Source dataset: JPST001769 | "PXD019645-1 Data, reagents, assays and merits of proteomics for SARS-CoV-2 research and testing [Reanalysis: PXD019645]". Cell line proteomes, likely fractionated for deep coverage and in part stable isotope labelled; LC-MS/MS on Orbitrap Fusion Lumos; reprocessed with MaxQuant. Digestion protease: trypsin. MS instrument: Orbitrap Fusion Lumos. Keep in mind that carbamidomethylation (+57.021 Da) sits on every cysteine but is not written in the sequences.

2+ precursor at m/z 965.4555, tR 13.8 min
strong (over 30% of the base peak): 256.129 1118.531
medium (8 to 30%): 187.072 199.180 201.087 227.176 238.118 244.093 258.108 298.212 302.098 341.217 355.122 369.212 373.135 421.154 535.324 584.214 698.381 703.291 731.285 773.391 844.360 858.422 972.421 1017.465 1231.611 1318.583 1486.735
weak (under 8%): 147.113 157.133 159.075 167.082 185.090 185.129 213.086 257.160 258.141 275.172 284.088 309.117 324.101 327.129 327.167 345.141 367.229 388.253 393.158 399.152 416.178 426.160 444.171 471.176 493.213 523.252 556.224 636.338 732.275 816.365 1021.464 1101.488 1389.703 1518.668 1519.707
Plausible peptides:
#1 ADGEAPSALPYCYFLQK: very high
Theoretical neutral mass: 1928.8979 Da
Error: -0.7 ppm
Intensity explained: 66%
Bonds covered: 14 of 16
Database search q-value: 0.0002
Observed mass: 1928.896 Da
Peak annotations:
- y(8)+, 1118.531
- int. APS, 256.129
- y(12)+, 1486.735
- int. APS-H2O, 238.118
- int. PYC, 421.154
- b(2)+, 187.072
- int. GEA, 258.108
- b(4)+, 373.135
- int. PYCYF, 731.285
- int. PYCY, 584.214
- y(9)+, 1231.611
- int. DGE, 302.098
- int. PSAL, 369.212
- y(4)+, 535.324
- y(5)+, 698.381
- b(3)+, 244.093
- b(4)-H2O+, 355.122
- y(6)+, 858.422
- y(2)+, 275.172
- a(4)+, 345.141
- int. APSA, 327.167
- y(3)+, 388.253
- int. DGE-H2O, 284.088
- b(5)-H2O+, 426.160
- y(2)-H2O+, 257.160
- y(2)-NH3+, 258.141
- y(11)+, 1389.703
- a(5)+, 416.178
- b(5)+, 444.171
- y(7)+, 1021.464
- a(2)+, 159.075
- y(1)+, 147.113
- y(8)-NH3+, 1101.488